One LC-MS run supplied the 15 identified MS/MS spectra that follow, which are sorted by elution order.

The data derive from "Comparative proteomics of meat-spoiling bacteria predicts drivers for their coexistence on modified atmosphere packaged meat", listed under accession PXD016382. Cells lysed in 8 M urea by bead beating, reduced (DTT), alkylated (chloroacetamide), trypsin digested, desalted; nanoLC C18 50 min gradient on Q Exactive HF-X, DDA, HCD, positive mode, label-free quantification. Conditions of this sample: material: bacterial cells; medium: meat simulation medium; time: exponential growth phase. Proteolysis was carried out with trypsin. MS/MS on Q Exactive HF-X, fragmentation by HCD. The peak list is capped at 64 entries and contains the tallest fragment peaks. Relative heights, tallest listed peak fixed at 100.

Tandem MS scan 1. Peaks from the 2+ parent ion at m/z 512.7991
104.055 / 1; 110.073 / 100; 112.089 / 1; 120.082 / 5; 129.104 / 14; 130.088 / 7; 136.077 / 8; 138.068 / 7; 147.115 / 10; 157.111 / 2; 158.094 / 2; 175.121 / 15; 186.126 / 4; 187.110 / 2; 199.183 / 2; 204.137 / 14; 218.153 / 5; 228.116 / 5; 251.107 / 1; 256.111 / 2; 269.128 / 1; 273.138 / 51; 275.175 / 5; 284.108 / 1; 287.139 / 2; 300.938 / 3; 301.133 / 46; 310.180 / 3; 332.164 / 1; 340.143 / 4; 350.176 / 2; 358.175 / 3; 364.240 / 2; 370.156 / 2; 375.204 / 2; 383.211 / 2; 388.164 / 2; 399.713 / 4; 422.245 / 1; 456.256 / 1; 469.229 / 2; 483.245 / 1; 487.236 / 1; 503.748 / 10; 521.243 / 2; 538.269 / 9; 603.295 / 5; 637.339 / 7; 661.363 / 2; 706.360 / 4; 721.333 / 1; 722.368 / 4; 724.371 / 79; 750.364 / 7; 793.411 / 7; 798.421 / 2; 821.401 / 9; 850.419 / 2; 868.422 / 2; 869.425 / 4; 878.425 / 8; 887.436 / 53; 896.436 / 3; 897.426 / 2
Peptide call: LLHQISDAK
Probability: 0.98
Runners-up: none
Annotated peaks: 110.073 -> imm H, 129.104 -> y1-18, 130.088 -> y1-17, 147.115 -> y1, 199.183 -> a2, 218.153 -> y2, 364.240 -> b3, 399.713 -> y7^2, 456.256 -> y8^2, 661.363 -> y6, 798.421 -> y7
Probable co-eluting peptide: HYSVYAER/2 at m/z 512.75, with 175.121 -> y1, 301.133 -> b2, 375.204 -> y3, 388.164 -> b3, 487.236 -> b4, 538.269 -> y4, 637.339 -> y5, 724.371 -> y6, 887.436 -> y7

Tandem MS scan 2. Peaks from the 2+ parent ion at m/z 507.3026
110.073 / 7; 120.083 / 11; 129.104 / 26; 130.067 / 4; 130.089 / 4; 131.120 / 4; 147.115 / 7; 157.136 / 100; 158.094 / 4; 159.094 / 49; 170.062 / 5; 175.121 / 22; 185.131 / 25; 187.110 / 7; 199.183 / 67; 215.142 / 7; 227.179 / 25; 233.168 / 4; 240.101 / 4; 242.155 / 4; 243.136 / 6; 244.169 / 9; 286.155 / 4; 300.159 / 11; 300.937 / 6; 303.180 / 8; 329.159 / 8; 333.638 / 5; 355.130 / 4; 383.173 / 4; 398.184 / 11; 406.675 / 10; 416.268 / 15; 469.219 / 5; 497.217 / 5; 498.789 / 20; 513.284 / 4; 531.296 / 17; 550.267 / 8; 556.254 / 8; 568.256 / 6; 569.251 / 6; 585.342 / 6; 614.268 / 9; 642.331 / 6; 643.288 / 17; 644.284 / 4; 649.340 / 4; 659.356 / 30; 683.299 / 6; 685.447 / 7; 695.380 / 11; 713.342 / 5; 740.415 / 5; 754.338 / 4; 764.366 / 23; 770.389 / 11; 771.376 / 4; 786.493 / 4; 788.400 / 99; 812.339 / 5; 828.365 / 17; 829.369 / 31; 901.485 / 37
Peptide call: RGDAILNVR
Probability: 0.90
Runners-up: none
Annotated peaks: 158.094 -> y1-17, 175.121 -> y1, 329.159 -> b3, 383.173 -> b4-17, 498.789 -> parent-17^2, 513.284 -> b5, 685.447 -> y6, 740.415 -> b7
Probable co-eluting peptide: AIDVYEM[Oxidation]R/2 at m/z 506.75, with 185.131 -> b2, 300.159 -> b3, 614.268 -> y4, 713.342 -> y5, 828.365 -> y6

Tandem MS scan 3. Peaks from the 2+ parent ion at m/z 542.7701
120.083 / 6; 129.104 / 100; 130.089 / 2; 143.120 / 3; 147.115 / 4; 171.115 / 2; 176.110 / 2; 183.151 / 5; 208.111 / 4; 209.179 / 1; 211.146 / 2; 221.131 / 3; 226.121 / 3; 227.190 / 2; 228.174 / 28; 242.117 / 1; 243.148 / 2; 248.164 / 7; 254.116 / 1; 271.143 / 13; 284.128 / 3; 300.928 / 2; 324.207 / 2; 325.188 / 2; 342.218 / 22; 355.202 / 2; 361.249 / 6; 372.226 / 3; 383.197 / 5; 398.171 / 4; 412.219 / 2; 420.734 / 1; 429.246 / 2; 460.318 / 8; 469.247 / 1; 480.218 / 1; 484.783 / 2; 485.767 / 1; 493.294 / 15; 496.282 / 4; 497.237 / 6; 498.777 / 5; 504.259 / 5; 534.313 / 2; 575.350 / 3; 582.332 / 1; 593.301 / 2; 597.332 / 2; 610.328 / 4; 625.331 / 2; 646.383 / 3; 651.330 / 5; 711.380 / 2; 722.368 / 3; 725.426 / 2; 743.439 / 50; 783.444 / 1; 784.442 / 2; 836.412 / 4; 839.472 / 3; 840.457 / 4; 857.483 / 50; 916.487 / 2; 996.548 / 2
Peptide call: FTNAFGSNAR
Probability: 0.90
Runners-up: none
Annotated peaks: 120.083 -> imm F, 221.131 -> a2, 504.259 -> y5, 651.330 -> y6, 722.368 -> y7, 836.412 -> y8

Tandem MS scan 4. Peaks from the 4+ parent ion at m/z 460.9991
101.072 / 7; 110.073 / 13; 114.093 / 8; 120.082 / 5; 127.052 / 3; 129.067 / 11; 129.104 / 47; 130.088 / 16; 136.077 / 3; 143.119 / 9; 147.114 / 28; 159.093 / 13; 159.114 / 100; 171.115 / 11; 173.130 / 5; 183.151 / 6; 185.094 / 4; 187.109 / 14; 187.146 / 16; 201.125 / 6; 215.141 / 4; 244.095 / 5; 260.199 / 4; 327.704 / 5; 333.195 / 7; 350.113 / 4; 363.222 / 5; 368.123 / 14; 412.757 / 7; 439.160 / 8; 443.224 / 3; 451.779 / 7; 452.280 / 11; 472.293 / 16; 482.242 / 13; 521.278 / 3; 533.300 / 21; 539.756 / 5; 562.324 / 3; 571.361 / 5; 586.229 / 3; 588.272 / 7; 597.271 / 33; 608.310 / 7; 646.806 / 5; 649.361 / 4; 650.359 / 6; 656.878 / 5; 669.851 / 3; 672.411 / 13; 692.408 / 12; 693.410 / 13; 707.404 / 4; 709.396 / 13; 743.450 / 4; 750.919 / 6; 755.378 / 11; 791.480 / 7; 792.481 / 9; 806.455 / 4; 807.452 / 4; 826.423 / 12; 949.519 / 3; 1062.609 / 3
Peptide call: AGDPSTHLIGYRPDTIK
Probability: 0.99
Runners-up: none
Annotated peaks: 101.072 -> a2, 110.073 -> imm H, 129.067 -> b2, 129.104 -> y1-18, 130.088 -> y1-17, 136.077 -> imm Y, 147.114 -> y1, 244.095 -> b3, 260.199 -> y2, 533.300 -> y14^3, 656.878 -> y11^2, 707.404 -> y12^2, 750.919 -> y13^2, 949.519 -> y8, 1062.609 -> y9
Probable co-eluting peptide: SVDDHAFSSTWK/3 at m/z 460.55, with 187.109 -> b2, 333.195 -> y2, 521.278 -> y4, 608.310 -> y5, 755.378 -> y6, 826.423 -> y7

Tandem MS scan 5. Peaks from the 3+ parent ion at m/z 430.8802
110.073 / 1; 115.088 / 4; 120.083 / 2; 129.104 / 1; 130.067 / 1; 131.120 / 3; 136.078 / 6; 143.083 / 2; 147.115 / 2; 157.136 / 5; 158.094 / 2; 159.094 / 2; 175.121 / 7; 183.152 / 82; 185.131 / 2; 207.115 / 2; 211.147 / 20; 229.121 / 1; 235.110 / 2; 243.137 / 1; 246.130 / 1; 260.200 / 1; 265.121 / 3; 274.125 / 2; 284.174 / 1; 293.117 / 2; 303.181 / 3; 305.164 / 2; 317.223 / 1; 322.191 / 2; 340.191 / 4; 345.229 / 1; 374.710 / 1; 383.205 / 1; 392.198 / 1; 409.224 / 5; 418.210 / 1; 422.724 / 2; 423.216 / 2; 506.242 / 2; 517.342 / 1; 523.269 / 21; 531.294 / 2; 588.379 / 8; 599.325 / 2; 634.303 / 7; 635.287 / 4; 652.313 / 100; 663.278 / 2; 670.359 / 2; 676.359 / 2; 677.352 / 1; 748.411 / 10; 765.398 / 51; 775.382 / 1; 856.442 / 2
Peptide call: AAYEWASDLHK
Probability: 0.90
Runners-up: none
Annotated peaks: 110.073 -> imm H, 115.088 -> a2, 129.104 -> y1-18, 136.078 -> imm Y, 143.083 -> b2, 147.115 -> y1, 159.094 -> imm W, 284.174 -> y2, 599.325 -> y5, 670.359 -> y6, 856.442 -> y7

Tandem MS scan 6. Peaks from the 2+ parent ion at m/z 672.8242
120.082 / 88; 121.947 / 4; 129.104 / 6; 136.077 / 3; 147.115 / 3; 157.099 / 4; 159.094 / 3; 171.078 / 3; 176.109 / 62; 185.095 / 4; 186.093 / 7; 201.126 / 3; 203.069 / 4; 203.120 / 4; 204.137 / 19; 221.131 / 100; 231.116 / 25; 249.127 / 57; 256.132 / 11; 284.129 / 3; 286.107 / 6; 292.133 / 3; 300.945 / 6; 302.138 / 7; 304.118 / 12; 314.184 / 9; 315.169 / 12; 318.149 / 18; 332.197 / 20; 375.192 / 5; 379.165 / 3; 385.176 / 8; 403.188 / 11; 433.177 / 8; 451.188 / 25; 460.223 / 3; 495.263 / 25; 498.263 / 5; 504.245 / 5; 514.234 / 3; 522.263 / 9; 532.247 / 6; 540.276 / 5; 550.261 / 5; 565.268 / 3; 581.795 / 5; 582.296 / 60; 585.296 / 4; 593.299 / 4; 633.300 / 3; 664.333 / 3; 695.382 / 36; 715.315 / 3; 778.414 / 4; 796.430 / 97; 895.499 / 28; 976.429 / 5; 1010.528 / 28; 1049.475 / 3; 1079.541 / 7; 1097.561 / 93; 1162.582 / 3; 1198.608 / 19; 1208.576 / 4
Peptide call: SPALNFGYNSM[Oxidation]K
Probability: 0.90
Runners-up: none
Annotated peaks: 120.082 -> imm F, 129.104 -> y1-18, 136.077 -> imm Y, 147.115 -> y1, 157.099 -> a2, 185.095 -> b2, 256.132 -> b3, 715.315 -> y6, 976.429 -> y8
Probable co-eluting peptide: FTSDVTLSYQGK/2 at m/z 673.34, with 204.137 -> y2, 249.127 -> b2, 332.197 -> y3, 451.188 -> b4, 495.263 -> y4, 550.261 -> b5, 582.296 -> y5, 695.382 -> y6, 796.430 -> y7, 895.499 -> y8, 1010.528 -> y9, 1097.561 -> y10, 1198.608 -> y11

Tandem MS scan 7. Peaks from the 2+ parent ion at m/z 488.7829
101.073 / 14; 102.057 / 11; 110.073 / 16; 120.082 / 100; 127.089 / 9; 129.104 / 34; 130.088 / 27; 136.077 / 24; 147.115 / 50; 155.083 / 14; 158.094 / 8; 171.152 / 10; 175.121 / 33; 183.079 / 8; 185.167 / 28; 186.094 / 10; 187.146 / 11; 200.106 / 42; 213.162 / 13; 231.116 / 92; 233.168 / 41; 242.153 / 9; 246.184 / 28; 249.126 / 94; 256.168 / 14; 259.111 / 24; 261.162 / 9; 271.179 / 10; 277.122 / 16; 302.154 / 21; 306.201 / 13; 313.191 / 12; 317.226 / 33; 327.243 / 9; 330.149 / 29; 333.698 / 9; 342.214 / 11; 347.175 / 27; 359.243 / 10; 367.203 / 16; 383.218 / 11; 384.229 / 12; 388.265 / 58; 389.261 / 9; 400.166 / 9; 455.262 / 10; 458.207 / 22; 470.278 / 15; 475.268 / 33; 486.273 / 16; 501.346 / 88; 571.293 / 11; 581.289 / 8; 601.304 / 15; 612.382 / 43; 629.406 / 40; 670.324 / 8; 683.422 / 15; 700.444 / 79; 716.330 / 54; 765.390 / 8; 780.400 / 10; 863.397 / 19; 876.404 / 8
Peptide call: EFAQLAAVK
Probability: 0.99
Runners-up: none
Annotated peaks: 101.073 -> imm Q, 102.057 -> a1, 120.082 -> imm F, 129.104 -> y1-18, 130.088 -> y1-17, 147.115 -> y1, 200.106 -> internal AQ, 242.153 -> internal QL, 246.184 -> y2, 249.126 -> a2, 256.168 -> internal LAA, 259.111 -> b2-18, 277.122 -> b2, 313.191 -> internal AQL, 330.149 -> b3-18, 342.214 -> y7-17^2, 347.175 -> internal FAQ, 384.229 -> internal AQLA, 388.265 -> y4, 458.207 -> b4-18, 501.346 -> y5, 571.293 -> b5-18, 612.382 -> y6-17, 629.406 -> y6, 683.422 -> y7-17, 700.444 -> y7

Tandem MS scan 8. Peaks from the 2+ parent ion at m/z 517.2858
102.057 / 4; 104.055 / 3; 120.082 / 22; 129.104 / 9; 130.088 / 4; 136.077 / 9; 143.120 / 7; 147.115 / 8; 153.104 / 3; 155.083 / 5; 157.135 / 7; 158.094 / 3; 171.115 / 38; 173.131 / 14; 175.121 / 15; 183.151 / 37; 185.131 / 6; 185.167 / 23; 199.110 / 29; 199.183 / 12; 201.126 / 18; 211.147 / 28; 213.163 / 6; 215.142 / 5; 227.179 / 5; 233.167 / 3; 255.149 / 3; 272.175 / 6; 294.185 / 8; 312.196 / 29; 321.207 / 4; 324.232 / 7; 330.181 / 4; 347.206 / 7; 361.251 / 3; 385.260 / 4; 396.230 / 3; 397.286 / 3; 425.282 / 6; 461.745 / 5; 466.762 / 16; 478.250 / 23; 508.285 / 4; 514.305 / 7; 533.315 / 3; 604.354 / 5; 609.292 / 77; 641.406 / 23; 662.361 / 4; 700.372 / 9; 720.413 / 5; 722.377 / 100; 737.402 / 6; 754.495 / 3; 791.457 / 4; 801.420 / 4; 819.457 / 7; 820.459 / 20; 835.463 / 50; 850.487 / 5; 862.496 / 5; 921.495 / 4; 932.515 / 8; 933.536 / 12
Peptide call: TPIIMMTAR
Probability: 0.99
Runners-up: none
Annotated peaks: 104.055 -> imm M, 158.094 -> y1-17, 171.115 -> a2, 175.121 -> y1, 183.151 -> internal PI-28, 199.110 -> b2, 199.183 -> internal II-28, 211.147 -> internal PI, 227.179 -> internal II, 294.185 -> b3-18, 312.196 -> b3, 324.232 -> internal PII, 330.181 -> y3-17, 347.206 -> y3, 397.286 -> a4, 425.282 -> b4, 466.762 -> y8^2, 478.250 -> y4, 508.285 -> parent-18^2, 609.292 -> y5, 722.377 -> y6, 835.463 -> y7, 932.515 -> y8
Probable co-eluting peptide: KYQLAFTGEELPR/3 at m/z 517.95, with 272.175 -> y2, 385.260 -> y3, 514.305 -> y4, 533.315 -> b4, 604.354 -> b5, 700.372 -> y6, 801.420 -> y7

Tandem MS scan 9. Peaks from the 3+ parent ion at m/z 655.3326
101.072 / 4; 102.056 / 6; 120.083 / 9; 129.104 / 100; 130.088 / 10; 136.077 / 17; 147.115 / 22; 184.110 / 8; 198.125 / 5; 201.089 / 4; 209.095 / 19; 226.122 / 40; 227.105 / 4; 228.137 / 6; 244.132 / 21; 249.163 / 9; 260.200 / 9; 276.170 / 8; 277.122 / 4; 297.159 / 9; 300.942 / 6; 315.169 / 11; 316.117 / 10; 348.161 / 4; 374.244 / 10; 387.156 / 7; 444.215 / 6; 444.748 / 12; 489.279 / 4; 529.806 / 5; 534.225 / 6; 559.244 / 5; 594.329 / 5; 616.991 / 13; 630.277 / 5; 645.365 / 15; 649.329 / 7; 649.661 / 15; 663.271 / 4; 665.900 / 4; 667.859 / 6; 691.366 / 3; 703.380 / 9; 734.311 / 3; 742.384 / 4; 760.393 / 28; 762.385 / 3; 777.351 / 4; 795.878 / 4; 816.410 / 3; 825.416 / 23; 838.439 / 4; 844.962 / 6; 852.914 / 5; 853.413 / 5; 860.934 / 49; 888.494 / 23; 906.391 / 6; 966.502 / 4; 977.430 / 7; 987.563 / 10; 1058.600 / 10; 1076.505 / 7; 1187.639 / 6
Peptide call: DKAEDAFEAVKDGVDNLK
Probability: 0.99
Runners-up: none
Annotated peaks: 102.056 -> imm E, 120.083 -> imm F, 129.104 -> y1-18, 130.088 -> y1-17, 147.115 -> y1, 201.089 -> internal AE, 226.122 -> b2-18, 227.105 -> b2-17, 228.137 -> internal NL, 244.132 -> b2, 260.200 -> y2, 277.122 -> internal FE, 297.159 -> b3-18, 315.169 -> b3, 316.117 -> internal AED, 348.161 -> internal AFE, 374.244 -> y3, 387.156 -> internal AEDA, 444.215 -> b4, 444.748 -> y8^2, 529.806 -> y10^2, 559.244 -> b5, 594.329 -> y11^2, 616.991 -> y17^3, 630.277 -> b6, 645.365 -> y6, 649.329 -> parent-18^3, 649.661 -> parent-17^3, 667.859 -> y12^2, 703.380 -> y13^2, 742.384 -> y7-18, 760.393 -> y7, 777.351 -> b7, 795.878 -> b15^2, 816.410 -> y15-18^2, 825.416 -> y15^2, 860.934 -> y16^2, 888.494 -> y8, 906.391 -> b8, 977.430 -> b9, 987.563 -> y9, 1058.600 -> y10, 1076.505 -> b10, 1187.639 -> y11

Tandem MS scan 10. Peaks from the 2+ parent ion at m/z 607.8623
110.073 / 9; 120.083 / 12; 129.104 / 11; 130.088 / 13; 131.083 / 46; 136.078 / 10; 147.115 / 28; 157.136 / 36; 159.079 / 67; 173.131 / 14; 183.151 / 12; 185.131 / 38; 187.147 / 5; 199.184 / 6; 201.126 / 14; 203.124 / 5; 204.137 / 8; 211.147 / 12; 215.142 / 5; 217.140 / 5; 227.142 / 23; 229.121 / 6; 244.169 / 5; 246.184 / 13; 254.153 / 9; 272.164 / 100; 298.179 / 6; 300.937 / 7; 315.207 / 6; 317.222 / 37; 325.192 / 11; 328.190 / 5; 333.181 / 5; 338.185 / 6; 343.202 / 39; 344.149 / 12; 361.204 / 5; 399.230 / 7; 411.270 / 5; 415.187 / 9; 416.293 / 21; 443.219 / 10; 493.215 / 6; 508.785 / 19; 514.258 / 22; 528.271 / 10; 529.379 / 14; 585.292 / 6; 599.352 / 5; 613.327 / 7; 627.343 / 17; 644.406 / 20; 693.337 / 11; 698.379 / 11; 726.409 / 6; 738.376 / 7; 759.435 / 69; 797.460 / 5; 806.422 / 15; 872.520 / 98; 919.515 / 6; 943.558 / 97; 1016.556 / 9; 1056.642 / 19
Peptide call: SALALDDIVAVK
Probability: 0.99
Runners-up: none
Annotated peaks: 129.104 -> y1-18, 130.088 -> y1-17, 131.083 -> a2, 147.115 -> y1, 157.136 -> internal AL-28, 159.079 -> b2, 185.131 -> internal AL, 201.126 -> internal LD-28, 229.121 -> internal LD, 244.169 -> a3, 246.184 -> y2, 254.153 -> b3-18, 272.164 -> b3, 315.207 -> a4, 317.222 -> y3, 325.192 -> b4-18, 328.190 -> internal DIV, 343.202 -> b4, 344.149 -> internal LDD, 399.230 -> internal DIVA, 415.187 -> internal ALDD, 416.293 -> y4, 443.219 -> internal DDIV, 529.379 -> y5, 599.352 -> parent-17^2, 644.406 -> y6, 759.435 -> y7, 872.520 -> y8, 943.558 -> y9, 1056.642 -> y10

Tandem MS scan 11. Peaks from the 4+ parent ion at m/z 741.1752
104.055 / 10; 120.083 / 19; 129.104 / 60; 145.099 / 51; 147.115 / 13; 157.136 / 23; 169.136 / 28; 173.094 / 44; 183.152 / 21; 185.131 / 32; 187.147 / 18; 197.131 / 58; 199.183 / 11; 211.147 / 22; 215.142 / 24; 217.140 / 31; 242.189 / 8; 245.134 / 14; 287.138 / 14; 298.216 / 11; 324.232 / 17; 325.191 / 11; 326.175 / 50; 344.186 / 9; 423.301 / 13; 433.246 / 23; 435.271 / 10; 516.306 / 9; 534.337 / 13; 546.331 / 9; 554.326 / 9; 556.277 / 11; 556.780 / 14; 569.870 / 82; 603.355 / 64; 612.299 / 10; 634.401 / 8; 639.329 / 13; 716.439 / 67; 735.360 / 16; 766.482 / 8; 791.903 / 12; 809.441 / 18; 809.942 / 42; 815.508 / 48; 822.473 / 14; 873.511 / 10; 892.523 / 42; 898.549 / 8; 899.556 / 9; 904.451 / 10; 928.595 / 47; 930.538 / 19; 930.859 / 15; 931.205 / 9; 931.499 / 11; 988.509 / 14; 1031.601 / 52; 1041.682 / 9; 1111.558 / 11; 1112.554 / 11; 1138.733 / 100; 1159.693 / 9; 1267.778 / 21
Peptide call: TANPLGNINHAIVMGSVIKPAVLATGFQK
Probability: 0.90
Runners-up: none
Annotated peaks: 104.055 -> imm M, 120.083 -> imm F, 129.104 -> y1-18, 145.099 -> a2, 147.115 -> y1, 173.094 -> b2, 287.138 -> b3, 325.191 -> internal NPL, 326.175 -> y6^2, 516.306 -> y10^2, 822.473 -> y24^3, 873.511 -> y17^2, 892.523 -> y26^3, 930.538 -> y27^3, 1031.601 -> y10, 1159.693 -> y11
Probable co-eluting peptide: ITEPILVLGISQAK/2 at m/z 741.46, with 215.142 -> b2, 344.186 -> b3, 433.246 -> y4, 546.331 -> y5, 554.326 -> b5, 603.355 -> y6, 716.439 -> y7, 766.482 -> b7, 815.508 -> y8, 928.595 -> y9, 1041.682 -> y10, 1138.733 -> y11, 1267.778 -> y12

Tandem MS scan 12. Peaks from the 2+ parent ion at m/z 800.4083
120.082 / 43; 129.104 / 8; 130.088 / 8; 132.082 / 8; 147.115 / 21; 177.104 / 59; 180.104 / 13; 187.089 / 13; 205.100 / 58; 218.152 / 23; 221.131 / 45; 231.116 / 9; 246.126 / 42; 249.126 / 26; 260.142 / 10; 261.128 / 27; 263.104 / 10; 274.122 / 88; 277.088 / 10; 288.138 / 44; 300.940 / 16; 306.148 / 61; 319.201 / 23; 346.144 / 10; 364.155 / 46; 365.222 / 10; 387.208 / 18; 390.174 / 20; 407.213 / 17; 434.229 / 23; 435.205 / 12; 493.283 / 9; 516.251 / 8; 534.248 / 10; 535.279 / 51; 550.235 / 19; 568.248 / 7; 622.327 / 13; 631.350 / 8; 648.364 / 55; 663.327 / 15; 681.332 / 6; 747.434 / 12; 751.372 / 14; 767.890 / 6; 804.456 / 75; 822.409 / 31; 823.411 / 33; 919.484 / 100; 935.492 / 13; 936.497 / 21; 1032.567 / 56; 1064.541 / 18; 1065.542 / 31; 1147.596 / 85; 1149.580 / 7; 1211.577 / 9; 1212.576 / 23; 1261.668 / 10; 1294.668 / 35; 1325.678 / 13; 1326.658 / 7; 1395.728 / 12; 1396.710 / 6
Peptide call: GFTFDLDGVITDTAK
Probability: 0.99
Runners-up: none
Annotated peaks: 120.082 -> imm F, 129.104 -> y1-18, 130.088 -> y1-17, 147.115 -> y1, 177.104 -> a2, 187.089 -> b2-18, 205.100 -> b2, 218.152 -> y2, 221.131 -> internal FT-28, 231.116 -> internal FT-18, 249.126 -> internal FT, 263.104 -> internal FD, 288.138 -> b3-18, 306.148 -> b3, 319.201 -> y3, 346.144 -> internal TFD-18, 364.155 -> internal TFD, 434.229 -> y4, 435.205 -> b4-18, 535.279 -> y5, 550.235 -> b5-18, 568.248 -> b5, 648.364 -> y6, 663.327 -> b6-18, 681.332 -> b6, 747.434 -> y7, 804.456 -> y8, 919.484 -> y9, 1032.567 -> y10, 1065.542 -> b10, 1147.596 -> y11, 1294.668 -> y12, 1395.728 -> y13
Probable co-eluting peptide: SWLM[Oxidation]ELAEEQFAK/2 at m/z 799.39, with 274.122 -> b2, 365.222 -> y3, 387.208 -> b3, 493.283 -> y4, 534.248 -> b4, 622.327 -> y5, 751.372 -> y6, 822.409 -> y7, 935.492 -> y8, 1064.541 -> y9, 1211.577 -> y10

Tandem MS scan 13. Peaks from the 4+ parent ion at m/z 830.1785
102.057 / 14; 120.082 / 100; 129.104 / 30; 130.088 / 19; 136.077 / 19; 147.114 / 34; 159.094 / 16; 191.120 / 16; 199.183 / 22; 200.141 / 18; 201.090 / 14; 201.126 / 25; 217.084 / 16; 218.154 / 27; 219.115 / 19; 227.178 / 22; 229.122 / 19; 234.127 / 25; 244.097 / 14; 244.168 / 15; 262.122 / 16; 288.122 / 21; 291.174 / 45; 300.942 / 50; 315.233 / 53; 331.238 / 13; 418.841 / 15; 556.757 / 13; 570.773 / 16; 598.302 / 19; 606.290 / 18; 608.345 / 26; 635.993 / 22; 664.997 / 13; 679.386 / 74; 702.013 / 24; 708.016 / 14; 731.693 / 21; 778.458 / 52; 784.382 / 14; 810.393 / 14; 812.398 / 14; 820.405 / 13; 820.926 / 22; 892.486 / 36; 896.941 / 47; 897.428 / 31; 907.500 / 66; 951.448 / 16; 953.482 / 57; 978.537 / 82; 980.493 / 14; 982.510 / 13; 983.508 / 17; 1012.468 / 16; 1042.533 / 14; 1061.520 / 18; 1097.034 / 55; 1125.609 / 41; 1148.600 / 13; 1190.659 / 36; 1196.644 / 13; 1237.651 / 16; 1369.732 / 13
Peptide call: VGGGGGGRPDMAQAGGKNPAGISEAFAEVANYLAK
Probability: 0.99
Runners-up: none
Annotated peaks: 102.057 -> imm E, 120.082 -> imm F, 129.104 -> a2, 130.088 -> y1-17, 136.077 -> imm Y, 147.114 -> y1, 191.120 -> internal AF-28, 200.141 -> y2-18, 201.090 -> internal EA, 201.126 -> y2-17, 217.084 -> internal SE, 218.154 -> y2, 219.115 -> internal AF, 229.122 -> internal EV, 288.122 -> internal SEA, 331.238 -> y3, 570.773 -> b13^2, 606.290 -> b14^2, 608.345 -> y5, 635.993 -> b22^3, 664.997 -> b23^3, 679.386 -> y6, 708.016 -> b24^3, 731.693 -> b25^3, 778.458 -> y7, 784.382 -> b18^2, 810.393 -> b10, 896.941 -> b21^2, 907.500 -> y8, 953.482 -> b22^2, 978.537 -> y9, 1012.468 -> b12, 1061.520 -> b24^2, 1097.034 -> b25^2, 1125.609 -> y10, 1196.644 -> y11

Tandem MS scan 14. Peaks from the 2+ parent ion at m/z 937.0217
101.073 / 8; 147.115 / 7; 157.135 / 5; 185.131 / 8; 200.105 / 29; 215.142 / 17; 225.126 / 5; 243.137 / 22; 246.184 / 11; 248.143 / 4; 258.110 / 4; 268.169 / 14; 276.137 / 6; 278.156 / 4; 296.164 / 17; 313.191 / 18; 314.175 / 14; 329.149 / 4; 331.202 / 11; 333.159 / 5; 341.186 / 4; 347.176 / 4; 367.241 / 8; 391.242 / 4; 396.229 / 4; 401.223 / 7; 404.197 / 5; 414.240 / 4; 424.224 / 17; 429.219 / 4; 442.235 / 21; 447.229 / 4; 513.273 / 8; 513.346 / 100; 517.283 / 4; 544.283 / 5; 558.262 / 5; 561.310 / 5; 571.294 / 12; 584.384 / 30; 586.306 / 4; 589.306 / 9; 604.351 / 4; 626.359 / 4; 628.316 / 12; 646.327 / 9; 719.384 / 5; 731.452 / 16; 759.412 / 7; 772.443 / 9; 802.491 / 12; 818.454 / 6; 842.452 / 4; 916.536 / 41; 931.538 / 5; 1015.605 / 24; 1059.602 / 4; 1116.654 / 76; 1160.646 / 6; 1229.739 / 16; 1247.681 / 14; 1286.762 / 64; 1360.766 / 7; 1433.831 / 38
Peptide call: ALEQALSTQIVDNVLMK
Probability: 0.99
Runners-up: none
Annotated peaks: 101.073 -> imm Q, 147.115 -> y1, 157.135 -> a2, 185.131 -> b2, 278.156 -> y2, 296.164 -> b3-18, 314.175 -> b3, 391.242 -> y3, 414.240 -> a4, 424.224 -> b4-18, 442.235 -> b4, 513.273 -> b5, 604.351 -> y5, 626.359 -> b6, 719.384 -> y6, 818.454 -> y7, 931.538 -> y8, 1059.602 -> y9, 1160.646 -> y10, 1247.681 -> y11, 1360.766 -> y12

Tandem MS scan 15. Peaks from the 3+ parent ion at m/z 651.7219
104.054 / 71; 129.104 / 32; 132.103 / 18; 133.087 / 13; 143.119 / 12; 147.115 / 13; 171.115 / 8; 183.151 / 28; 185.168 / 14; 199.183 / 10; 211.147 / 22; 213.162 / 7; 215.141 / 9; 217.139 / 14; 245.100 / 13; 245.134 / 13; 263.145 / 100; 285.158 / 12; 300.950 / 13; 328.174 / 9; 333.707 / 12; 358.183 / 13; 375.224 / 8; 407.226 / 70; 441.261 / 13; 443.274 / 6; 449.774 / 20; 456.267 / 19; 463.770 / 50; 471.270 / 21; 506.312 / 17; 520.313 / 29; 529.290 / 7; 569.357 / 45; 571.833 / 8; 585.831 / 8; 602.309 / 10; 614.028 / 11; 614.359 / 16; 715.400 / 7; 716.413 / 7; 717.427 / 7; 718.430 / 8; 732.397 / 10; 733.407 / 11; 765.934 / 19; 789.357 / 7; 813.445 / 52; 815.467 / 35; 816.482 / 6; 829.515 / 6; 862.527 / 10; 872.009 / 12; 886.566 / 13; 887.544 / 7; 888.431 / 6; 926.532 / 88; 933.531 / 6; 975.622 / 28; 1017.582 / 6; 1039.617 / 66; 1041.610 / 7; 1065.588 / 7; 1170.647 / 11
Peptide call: LPIVTVLDELKIDDLTR
Probability: 0.90
Runners-up: none
Annotated peaks: 183.151 -> a2, 211.147 -> b2, 614.028 -> y16^3, 614.359 -> y16^3 M+1, 715.400 -> y12^2, 732.397 -> y6, 765.934 -> y13^2, 815.467 -> y14^2, 872.009 -> y15^2
Probable co-eluting peptide: KPMVLPM[Oxidation]LIMI/2 at m/z 651.38, with 132.103 -> y1, 263.145 -> y2, 456.267 -> b4, 569.357 -> b5, 733.407 -> y6, 813.445 -> b7, 926.532 -> b8, 1039.617 -> b9